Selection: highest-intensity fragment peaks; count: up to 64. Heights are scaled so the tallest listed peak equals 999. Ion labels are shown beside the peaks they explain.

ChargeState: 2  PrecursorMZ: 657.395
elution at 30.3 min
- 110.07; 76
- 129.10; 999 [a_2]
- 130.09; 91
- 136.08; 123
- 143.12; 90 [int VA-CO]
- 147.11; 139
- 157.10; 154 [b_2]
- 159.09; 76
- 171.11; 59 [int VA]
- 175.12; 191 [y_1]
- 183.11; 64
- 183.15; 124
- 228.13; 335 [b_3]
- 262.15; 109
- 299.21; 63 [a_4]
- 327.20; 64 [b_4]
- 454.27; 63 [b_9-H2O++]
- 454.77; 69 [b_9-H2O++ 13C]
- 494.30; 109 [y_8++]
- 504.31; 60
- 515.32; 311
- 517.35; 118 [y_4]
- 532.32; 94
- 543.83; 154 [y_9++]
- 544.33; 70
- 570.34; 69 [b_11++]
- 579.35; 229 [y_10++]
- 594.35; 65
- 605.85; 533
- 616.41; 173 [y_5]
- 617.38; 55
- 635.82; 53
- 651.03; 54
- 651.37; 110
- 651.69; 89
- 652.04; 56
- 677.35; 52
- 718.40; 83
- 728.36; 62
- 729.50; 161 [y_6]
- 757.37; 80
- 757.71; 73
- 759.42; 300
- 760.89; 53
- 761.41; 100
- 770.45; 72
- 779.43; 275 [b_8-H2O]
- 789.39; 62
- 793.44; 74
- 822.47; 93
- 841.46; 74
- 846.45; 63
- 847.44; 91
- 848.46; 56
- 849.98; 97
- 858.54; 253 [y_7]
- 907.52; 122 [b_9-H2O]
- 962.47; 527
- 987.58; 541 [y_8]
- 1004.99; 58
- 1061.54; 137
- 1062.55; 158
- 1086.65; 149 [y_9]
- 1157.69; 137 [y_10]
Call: GVAVEEIVKLTR
Est. probability: 0.99
Mods: none
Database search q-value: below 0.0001
Protein match: Carbamoyl phosphate synthase large chain (carB, B2UPH5)
Stretches of unproven order: G1-V2, K9-T11
Likely interfering peptide: YRLVWEDVKYTPGTLK (3+, m/z 656.69): 147.11: y_1 | 515.32: y_5 | 532.32: b_4 | 718.40: b_5 | 847.44: b_6 | 962.47: b_7 | 1061.54: b_8

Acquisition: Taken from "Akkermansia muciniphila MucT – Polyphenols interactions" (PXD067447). Sample from Akkermansia muciniphila ATCC BAA-835. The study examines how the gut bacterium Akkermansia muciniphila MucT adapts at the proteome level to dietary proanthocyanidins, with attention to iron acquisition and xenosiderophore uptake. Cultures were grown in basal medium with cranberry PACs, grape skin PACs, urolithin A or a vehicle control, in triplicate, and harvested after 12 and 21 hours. The sample: strain: MucT (ATCC BAA-835); material: cells; medium: basal medium; treatment: vehicle control; time: 21 h. The sample was digested using trypsin. Instrument and fragmentation method: Orbitrap Exploris 480, HCD.